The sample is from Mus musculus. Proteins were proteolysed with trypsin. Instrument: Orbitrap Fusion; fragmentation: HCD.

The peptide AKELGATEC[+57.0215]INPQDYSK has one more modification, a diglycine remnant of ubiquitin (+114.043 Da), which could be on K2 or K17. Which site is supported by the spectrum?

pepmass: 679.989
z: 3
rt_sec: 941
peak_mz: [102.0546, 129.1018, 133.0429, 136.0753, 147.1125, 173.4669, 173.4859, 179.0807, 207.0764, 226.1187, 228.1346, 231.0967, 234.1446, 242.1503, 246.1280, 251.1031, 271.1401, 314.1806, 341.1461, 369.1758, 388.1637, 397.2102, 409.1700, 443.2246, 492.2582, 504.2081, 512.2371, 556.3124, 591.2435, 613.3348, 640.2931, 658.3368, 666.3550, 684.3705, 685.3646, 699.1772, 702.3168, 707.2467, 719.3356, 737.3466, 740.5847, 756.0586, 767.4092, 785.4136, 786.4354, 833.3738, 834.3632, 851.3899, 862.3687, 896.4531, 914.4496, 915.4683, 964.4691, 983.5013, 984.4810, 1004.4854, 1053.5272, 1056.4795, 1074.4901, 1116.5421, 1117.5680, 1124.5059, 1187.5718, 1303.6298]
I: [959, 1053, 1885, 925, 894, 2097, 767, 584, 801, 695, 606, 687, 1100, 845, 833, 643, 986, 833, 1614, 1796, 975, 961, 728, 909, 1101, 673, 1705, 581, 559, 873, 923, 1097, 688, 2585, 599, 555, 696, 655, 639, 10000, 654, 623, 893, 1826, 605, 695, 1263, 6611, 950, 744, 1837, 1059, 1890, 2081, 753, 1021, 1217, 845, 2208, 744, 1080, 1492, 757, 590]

K2 carries the modification: AK[+114.0429]ELGATEC[+57.0215]INPQDYSK. Agreement with b6 at 684.3705, y6 at 737.3466 and b9 at 1074.4901 is found for K2 but not for K17.

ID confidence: 0.99
Fragment assignments: y6 = 737.3466 | y7 = 851.3899 | b6 = 684.3705 | b9 = 1074.4901 | y8 = 964.4691 | C(cam) immonium = 133.0429 | b8 = 914.4496 | b7 = 785.4136 | y6 2+ = 369.1758 | y4 = 512.2371 | internal PQD = 341.1461 | y9 = 1124.5059 | y7-NH3 = 834.3632 | y2 = 234.1446 | y1-H2O = 129.1018 | internal C[+57.0215]IN = 388.1637 | y3 = 397.2102 | E immonium = 102.0546 | Y immonium = 136.0753 | y5 = 640.2931 | b3 = 443.2246 | y1 = 147.1125 | b7-H2O = 767.4092 | b5 = 613.3348 | b9-H2O = 1056.4795 | internal LGA = 242.1503 | b2 = 314.1806 | b10 = 1187.5718 | b8-H2O = 896.4531 | internal PQ = 226.1187 | y7-H2O = 833.3738 | b6-H2O = 666.3550 | internal TE = 231.0967 | internal TEC[+57.0215]I = 504.2081 | internal YS = 251.1031 | y6-H2O = 719.3356 | internal IN = 228.1346 | b4 = 556.3124 | internal PQDYS = 591.2435